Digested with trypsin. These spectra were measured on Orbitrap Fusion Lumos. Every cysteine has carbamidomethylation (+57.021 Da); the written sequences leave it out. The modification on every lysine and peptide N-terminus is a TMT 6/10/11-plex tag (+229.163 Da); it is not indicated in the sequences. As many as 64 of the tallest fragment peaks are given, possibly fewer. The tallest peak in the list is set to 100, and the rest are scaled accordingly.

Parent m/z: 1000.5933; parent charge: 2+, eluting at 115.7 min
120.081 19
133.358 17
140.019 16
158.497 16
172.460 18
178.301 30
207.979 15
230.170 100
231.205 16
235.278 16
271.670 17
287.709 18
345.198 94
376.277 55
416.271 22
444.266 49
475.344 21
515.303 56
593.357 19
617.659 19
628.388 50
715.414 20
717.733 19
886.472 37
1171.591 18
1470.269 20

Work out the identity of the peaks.
230.17  intact tag
345.20  b1
515.30  b3
376.28  y1
628.39  b4
444.27  b2
886.47  b6
416.27  a2
475.34  y2

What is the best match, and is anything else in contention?
- DVAIEEIDGLQLVK - 0.99

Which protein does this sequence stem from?
Voltage-dependent calcium channel subunit alpha-2/delta-3 (Cacna2d3, Q9Z1L5), residues 76 to 89.

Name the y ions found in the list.
y1 and y2.

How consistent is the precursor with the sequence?
Theory gives m/z 1000.5876; the error is then +5.7 ppm.